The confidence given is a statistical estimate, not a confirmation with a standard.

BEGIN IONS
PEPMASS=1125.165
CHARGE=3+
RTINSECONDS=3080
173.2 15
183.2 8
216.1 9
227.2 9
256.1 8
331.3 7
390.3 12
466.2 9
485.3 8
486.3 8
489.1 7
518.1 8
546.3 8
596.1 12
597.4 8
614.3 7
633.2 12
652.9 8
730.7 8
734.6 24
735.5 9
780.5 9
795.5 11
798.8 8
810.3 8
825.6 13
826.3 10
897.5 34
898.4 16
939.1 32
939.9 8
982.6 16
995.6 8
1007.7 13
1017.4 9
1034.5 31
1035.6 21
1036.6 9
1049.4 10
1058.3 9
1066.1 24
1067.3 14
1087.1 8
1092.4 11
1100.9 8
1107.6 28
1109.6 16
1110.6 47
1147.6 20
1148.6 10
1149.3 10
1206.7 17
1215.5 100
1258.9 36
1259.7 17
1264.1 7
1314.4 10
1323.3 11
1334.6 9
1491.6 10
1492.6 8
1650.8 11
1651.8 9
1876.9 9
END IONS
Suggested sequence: TATNDEESPLSVSS[+79.9663]PEGTGTWLHYTSGVGTGR (60%); or TATNDEESPLSVS[+79.9663]SPEGTGTWLHYTSGVGTGR (20%)
The peaks do not settle the modification site.
Precursor neutral mass: 3372.473 Da
Assigned peaks for the first candidate: y4 = 390.3, y5 = 489.1, y6 = 546.3, y8 = 734.6, y9 = 897.5, y10 = 1034.5, y10 2+ = 518.1, y11 = 1147.6, y16 2+ = 825.6, y23 2+ = 1215.5, b2 = 173.2, y22-H3PO4 2+ = 1109.6, b3-H2O = 256.1, b5-H2O = 485.3, b6-H2O = 614.3, y8 iso1 = 735.5, y9 iso1 = 898.4, y10 iso1 = 1035.6, y11 iso1 = 1148.6

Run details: Organisms in this study: Homo sapiens and Human coronavirus OC43. The study maps the subcellular location of human proteins by immuno-capture of organelles and subcellular structures from HEK293 cells carrying CRISPR-introduced endogenous tags, followed by mass spectrometry. It also profiles how protein localization changes after infection with coronavirus OC43. A centrifugation-based nuclear/organelle/cytosol fractionation complements the immunoprecipitations. The sample: strain: HEK293; material: cells. enzyme=trypsin. Setup: Orbitrap Fusion Lumos, HCD. Expect fragment mass errors of up to 0.5 m/z.